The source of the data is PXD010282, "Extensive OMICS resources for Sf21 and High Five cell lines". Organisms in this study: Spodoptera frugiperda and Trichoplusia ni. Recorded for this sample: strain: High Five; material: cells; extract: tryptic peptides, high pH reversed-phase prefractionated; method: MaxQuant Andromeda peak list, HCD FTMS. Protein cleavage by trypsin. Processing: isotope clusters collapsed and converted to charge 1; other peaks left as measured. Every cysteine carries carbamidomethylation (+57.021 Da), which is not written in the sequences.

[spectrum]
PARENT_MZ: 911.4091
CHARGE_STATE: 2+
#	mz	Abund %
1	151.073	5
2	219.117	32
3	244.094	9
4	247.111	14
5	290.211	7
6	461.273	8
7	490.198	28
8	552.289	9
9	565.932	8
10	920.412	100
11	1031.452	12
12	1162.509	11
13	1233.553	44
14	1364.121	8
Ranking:
#1 M[Oxidation]VNEVANQPSCDNSIK	90%
Calculated monoisotopic mass: 1820.8033 Da; Mass error: +0.2 ppm; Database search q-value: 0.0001; Source protein: Eukaryotic translation initiation factor 4 gamma 3 isoform X1 (LOC113495640, A0A7E5VPR5); Location: 382-397; Neutral mass: 1820.804 Da; Order taken from the database: M1-V2, N3-E4, N7-Q8, P9-D12, N13-K16
Fragment ions: 219.117 -> a2+ | 244.094 -> internal NE | 247.111 -> b2+ | 461.273 -> y4+ | 490.198 -> b4+ | 920.412 -> y8+ | 1031.452 -> y9-NH3+ | 1162.509 -> y10+ | 1233.553 -> y11+